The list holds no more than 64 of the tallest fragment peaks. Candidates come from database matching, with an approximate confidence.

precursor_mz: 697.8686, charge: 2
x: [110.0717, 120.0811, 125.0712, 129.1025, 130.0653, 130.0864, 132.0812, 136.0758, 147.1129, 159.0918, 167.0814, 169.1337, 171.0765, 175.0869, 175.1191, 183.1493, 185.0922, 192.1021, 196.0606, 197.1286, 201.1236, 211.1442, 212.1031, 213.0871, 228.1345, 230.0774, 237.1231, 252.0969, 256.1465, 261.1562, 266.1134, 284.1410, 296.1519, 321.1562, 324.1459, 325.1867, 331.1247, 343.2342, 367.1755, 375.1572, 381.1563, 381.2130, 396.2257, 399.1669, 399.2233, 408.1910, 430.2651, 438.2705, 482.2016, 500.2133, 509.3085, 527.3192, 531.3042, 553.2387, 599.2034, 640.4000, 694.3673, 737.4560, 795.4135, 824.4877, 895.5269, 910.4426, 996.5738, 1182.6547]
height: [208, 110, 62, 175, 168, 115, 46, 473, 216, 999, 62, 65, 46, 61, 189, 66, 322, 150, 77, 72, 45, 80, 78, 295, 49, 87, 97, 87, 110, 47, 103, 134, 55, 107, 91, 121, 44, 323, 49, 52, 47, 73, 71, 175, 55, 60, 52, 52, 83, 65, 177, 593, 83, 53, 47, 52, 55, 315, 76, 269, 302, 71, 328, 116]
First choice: DPWTASPLPSPVK
Confidence: high, 99%
Calculated monoisotopic mass: 1393.7242 Da
Share of listed intensity explained: 63%
Measured neutral mass: 1393.723 Da
Explained peaks: [(159.0918, "imm(W)"), (527.3192, "y5+"), (996.5738, "y10+"), (343.2342, "y3+"), (185.0922, "a2+"), (737.4560, "y7+"), (895.5269, "y9+"), (213.0871, "b2+"), (824.4877, "y8+"), (147.1129, "y1+"), (509.3085, "y5-H2O+"), (129.1025, "y1-H2O+"), (399.1669, "b3+"), (284.1410, "internal-PW"), (1182.6547, "y11+"), (130.0864, "y1-NH3+"), (256.1465, "internal-PW-CO"), (482.2016, "b4-H2O+"), (211.1442, "internal-PL"), (381.2130, "internal-PSPV"), (197.1286, "internal-PV"), (183.1493, "internal-PL-CO"), (500.2133, "b4+"), (169.1337, "internal-PV-CO"), (553.2387, "b5-H2O+"), (640.4000, "y6+"), (430.2651, "y4+"), (381.1563, "b3-H2O+")]

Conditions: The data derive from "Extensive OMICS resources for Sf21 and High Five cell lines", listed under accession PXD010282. The study's record names Spodoptera frugiperda and Trichoplusia ni. Sample details: strain: Sf21; material: cells; extract: tryptic peptides, high pH reversed-phase prefractionated; method: MaxQuant Andromeda peak list, HCD FTMS. The proteins underwent trypsin digestion. Fragment m/z values are singly charged equivalents where a charge could be assigned, and as recorded otherwise.